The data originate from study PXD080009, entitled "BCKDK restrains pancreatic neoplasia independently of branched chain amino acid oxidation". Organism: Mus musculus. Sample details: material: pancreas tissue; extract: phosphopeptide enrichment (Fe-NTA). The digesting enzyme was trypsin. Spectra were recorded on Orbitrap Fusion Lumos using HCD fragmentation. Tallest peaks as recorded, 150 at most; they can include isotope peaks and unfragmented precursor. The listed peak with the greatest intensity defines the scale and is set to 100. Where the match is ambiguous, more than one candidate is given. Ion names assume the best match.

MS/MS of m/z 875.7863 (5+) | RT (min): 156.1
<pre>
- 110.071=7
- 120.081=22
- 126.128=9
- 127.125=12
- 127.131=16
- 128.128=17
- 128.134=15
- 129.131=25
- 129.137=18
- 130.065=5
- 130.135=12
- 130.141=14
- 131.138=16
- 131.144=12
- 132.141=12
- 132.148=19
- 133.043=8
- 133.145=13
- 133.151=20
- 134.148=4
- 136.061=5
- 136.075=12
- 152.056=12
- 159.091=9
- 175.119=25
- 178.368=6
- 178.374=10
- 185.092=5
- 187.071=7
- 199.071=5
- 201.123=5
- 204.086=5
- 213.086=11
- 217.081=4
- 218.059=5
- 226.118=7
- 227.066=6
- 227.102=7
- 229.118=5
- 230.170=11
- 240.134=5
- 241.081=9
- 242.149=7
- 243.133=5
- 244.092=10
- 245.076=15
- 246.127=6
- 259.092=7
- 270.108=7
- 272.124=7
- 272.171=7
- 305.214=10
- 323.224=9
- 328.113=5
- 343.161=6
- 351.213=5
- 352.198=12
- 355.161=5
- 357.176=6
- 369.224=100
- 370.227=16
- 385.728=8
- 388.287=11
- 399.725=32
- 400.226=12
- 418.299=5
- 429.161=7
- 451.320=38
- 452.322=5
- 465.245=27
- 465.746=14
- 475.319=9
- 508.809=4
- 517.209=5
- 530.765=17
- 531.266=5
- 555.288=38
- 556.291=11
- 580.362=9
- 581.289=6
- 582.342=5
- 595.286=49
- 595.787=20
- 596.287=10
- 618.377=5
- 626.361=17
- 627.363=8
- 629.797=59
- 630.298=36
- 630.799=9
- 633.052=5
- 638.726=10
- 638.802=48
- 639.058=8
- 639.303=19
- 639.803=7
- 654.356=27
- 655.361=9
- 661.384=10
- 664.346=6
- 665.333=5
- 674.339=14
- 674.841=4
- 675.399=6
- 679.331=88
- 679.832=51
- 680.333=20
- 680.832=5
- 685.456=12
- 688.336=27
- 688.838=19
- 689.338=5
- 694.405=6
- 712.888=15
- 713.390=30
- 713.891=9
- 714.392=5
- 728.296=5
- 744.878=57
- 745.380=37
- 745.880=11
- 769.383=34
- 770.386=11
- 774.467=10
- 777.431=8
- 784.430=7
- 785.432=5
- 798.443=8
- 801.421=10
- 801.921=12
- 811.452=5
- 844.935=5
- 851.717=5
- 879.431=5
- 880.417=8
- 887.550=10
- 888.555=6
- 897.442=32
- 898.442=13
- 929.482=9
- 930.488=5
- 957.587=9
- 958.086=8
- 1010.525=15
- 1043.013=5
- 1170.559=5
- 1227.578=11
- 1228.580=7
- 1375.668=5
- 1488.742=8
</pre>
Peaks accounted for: immonium H (110.071), reporter ion (126.128), reporter ion (127.125), reporter ion (127.131), reporter ion (128.128), reporter ion (128.134), reporter ion (129.131), reporter ion (129.137), reporter ion (130.135), reporter ion (130.141), reporter ion (131.138), reporter ion (131.144), reporter ion (132.141), reporter ion (132.148), immonium C(cam) (133.043), reporter ion (133.145), reporter ion (133.151), reporter ion (134.148), y1 (175.119), EG internal (187.071), ES-H2O internal (199.071), IS internal (201.123), ES internal (217.081), GC[Carbamidomethyl] internal (218.059), EP internal (227.102), DL internal (229.118), LQ internal (242.149), NE internal (244.092), GDV internal (272.124), y2 (272.171), tag ion (305.214), QDV internal (343.161), y3-H2O (351.213), y3-NH3 (352.198), LQD internal (357.176), y3 (369.224), y3 M+1 (370.227), b4^2 (399.725), b4^2 M+1 (400.226), b1 (418.299), b5^2 (465.245), b5^2 M+1 (465.746), C[Carbamidomethyl]LQD internal (517.209), b6^2 (530.765), b6^2 M+1 (531.266), y5 (555.288), y5 M+1 (556.291), b7^2 (595.286), b7^2 M+1 (595.787), b7^2 M+2 (596.287), b8-H2O^2 (629.797), b8-H2O^2 M+1 (630.298), b8-H2O^2 M+2 (630.799), b8^2 (638.802), b8^2 M+1 (639.303), b8^2 M+2 (639.803), y6 (654.356), y6 M+1 (655.361), b3 (661.384), b9-H2O^2 (679.331), b9-H2O^2 M+1 (679.832), b9-H2O^2 M+2 (680.333), b9-H2O^2 M+3 (680.832), b9^2 (688.336), b9^2 M+1 (688.838), b9^2 M+2 (689.338), b10^2 (744.878), b10^2 M+1 (745.380), b10^2 M+2 (745.880), y7 (769.383), y7 M+1 (770.386), b4 (798.443), b11^2 (801.421), b11^2 M+1 (801.921), b12^2 (844.935), y8-H2O (879.431), y8-NH3 (880.417), y8 (897.442), y8 M+1 (898.442), b5 (929.482), b5 M+1 (930.488), y9 (1010.525), y10 (1170.559), y11 (1227.578), y11 M+1 (1228.580), b9 (1375.668), b10 (1488.742)
Plausible peptides:
#1 [TMTpro]-LNEHMMESVLISDS[Phospho]PNNS[Phospho]EGDVGDLGC[Carbamidomethyl]LQDVGEPPR (80%)
#2 [TMTpro]-LNEHMMESVLIS[Phospho]DS[Phospho]PNNSEGDVGDLGC[Carbamidomethyl]LQDVGEPPR (15%)
Protein's organism: Mus musculus; Neutral mass: 4373.895 Da